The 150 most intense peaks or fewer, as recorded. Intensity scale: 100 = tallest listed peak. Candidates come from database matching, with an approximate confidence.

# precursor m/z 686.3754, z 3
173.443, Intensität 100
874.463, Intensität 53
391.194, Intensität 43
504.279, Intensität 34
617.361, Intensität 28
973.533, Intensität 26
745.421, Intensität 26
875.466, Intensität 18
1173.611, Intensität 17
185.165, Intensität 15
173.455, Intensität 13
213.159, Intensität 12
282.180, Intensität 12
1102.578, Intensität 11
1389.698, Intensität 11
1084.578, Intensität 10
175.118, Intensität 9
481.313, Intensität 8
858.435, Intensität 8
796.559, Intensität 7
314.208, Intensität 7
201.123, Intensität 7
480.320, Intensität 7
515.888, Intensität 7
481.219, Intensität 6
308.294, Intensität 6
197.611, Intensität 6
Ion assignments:
  175.118 y1 +R
  391.194 y3 +SE
  504.279 y4 +L
  617.361 y5 +L
  745.421 y6 +Q
  874.463 y7 +E
  973.533 y8 +V
  1102.578 y9 +E
  1173.611 y10 +A
  1389.698 y12 +SE
  213.159 b2 +IV
  1084.578 b11
  282.180 b3-H2O
  185.165 a2
  201.123 internal SL
  314.208 internal SLL
  875.466 y7 M+1
Match: IVSLLAASEAEVEQLLSER
Confidence: firm, 99%
Mods: none
Molecular formula: C89H153N23O32
Calculated monoisotopic mass: 2056.1052 Da
Precursor mass error: -0.4 ppm
Explained intensity: 67%
Bonds covered: 11 of 18
Organism: Homo sapiens
Observed mass: 2056.104 Da
Stretches of unproven order: I1-V2, S3-A7, S8-E9, S17-E18

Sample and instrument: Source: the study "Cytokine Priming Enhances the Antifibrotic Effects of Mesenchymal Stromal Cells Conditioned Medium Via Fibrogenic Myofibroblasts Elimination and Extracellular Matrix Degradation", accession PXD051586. Derived from Homo sapiens. The study tests whether conditioned medium from human adipose-derived mesenchymal stromal cells promotes fibrosis resolution in vitro, and whether cytokine priming of the cells enhances this effect. The secreted proteome of resting and cytokine-primed stromal cell conditioned medium from four donors was profiled by label-free LC-MS/MS. Conditions of this sample: strain: adipose-derived mesenchymal stromal cells; material: conditioned medium; treatment: none (resting); extract: proteins retained on 3 kDa filter. Cleaved with trypsin. Acquired on Orbitrap Fusion.